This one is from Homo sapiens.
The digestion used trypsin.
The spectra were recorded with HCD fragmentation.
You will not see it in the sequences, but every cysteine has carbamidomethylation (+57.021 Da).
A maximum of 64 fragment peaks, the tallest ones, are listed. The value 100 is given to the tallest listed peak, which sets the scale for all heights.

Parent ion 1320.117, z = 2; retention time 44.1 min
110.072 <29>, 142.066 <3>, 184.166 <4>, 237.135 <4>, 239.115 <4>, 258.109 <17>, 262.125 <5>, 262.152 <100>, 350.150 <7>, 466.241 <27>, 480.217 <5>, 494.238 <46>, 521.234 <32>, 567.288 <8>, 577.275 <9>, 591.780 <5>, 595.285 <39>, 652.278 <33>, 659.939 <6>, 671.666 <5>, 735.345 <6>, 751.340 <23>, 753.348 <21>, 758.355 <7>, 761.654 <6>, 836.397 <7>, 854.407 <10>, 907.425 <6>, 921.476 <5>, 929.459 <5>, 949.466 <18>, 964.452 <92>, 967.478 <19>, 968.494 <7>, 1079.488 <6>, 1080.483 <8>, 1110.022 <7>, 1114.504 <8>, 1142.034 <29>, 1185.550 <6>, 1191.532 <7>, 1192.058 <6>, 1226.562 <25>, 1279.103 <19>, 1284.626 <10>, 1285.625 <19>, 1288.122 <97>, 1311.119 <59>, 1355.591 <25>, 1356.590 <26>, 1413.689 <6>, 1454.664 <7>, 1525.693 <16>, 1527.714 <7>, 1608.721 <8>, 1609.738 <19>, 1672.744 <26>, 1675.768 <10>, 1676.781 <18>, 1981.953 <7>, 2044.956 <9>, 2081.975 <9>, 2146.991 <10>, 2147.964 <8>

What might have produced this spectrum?
AGEVHTGTTIM[+15.9949]AVEFDGGVVMGSDSR
Estimated confidence: 99%

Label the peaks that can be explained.
y2 = 262.15, y5 = 521.23, y6 = 652.28, y7 = 751.34, y9 = 907.43, y10 = 964.45, y11 = 1079.49, y12 = 1226.56, y13 = 1355.59, y14 = 1454.66, y15 = 1525.69, y16 = 1672.74, y20 = 2044.96, y22^2+ = 1142.03, b3 = 258.11, b5 = 494.24, b6 = 595.29, b8 = 753.35, b9 = 854.41, b10 = 967.48, b11 = 1114.50, b12 = 1185.55, b13 = 1284.63, b14 = 1413.69, b16 = 1675.77, y21-CH4SO = 2081.98, y22-CH4SO^2+ = 1110.02, b6-H2O = 577.28, b8-H2O = 735.35, b9-H2O = 836.40, b10-H2O = 949.47, a5 = 466.24, a6 = 567.29, precursor-H2O^2+ = 1311.12, int. VH = 237.14, int. HT = 239.12, H immonium = 110.07, y11 isotope = 1080.48, y13 isotope = 1356.59, b16 isotope = 1676.78

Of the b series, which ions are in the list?
b3, b5, b6, b8, b9, b10, b11, b12, b13, b14 and b16.